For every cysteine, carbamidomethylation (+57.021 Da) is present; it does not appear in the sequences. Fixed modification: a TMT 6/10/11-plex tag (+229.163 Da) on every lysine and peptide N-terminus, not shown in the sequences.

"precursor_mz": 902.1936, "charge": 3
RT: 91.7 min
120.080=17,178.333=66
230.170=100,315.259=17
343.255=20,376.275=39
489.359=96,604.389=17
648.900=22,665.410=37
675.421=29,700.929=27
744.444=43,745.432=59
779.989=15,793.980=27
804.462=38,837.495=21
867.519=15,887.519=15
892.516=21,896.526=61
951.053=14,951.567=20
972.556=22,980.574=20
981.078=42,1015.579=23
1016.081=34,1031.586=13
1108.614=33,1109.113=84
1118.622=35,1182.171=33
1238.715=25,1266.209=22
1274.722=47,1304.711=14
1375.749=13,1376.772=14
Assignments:
376.275: y1 +K
489.359: y2 +L
604.389: y3 +D
675.421: y4 +A
804.462: y5 +E
1031.586: y7 +QV
1118.622: y8 +S
1304.711: y10 +SV
1375.749: y11 +A
980.574: y14++ +NLK
343.255: b1 +L
745.432: b5
972.556: b7 +NL
665.410: b8++ +K
700.929: b9++ +A
744.444: b10++ +S
793.980: b11++ +V
837.495: b12++ +S
951.053: b14++ +QV
1015.579: b15++ +E
1108.614: b17++ +AD
892.516: b13-H2O++
315.259: a1
896.526: prec-NH3+++
230.170: intact tag
981.078: y14++ M+1
1016.081: b15++ M+1
1109.113: b17++ M+1
Proposed sequence: LSSLDNLKASVSQVEADLK (prob. 0.99)
Molecular formula: C110[13C]12H209N26[15N]3O38; Calculated mass: 2703.5627 Da; Mass error: -1.4 ppm; Bond coverage: 13 of 18; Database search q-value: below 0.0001; Taxon: Homo sapiens; Neutral mass: 2703.559 Da

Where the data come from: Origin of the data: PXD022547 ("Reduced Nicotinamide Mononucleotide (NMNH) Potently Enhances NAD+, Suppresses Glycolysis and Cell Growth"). Sample organism: Homo sapiens. Experimental condition: material: cultured cells. Protease: trypsin. Mass spectrometer Orbitrap Fusion Lumos, fragmentation HCD.